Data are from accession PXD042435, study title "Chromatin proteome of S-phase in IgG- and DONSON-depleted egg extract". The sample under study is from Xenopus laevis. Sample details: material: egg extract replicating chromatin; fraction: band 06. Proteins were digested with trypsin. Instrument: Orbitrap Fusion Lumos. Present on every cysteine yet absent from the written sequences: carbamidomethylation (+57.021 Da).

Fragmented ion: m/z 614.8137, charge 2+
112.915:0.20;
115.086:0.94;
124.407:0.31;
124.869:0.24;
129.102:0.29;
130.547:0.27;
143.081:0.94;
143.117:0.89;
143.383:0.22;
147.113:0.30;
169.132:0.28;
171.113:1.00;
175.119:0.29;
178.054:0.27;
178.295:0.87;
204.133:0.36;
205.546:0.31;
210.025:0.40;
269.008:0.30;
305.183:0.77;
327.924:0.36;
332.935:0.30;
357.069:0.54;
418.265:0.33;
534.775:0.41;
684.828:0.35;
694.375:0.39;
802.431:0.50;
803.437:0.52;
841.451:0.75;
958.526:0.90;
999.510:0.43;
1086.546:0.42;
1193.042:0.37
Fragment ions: 115.086 [a2], 129.102 [y1-18], 143.081 [b2], 147.113 [y1], 204.133 [y2], 305.183 [y3], 418.265 [y4], 534.775 [y10-18^2], 694.375 [y6], 841.451 [y7], 999.510 [y9], 1086.546 [y10]
Best hit: AASGTFEFITGK, confident, 99%
PTMs: none; Elemental formula: C56H85N13O18; Share of listed intensity explained: 40%; From protein: MGC83495 protein (vwa5a.2.L, Q6IND5); Position in protein: 435-446; Organism: Xenopus laevis; Neutral mass: 1227.613 Da; Order not shown by the fragments: G4-T5, E7-F8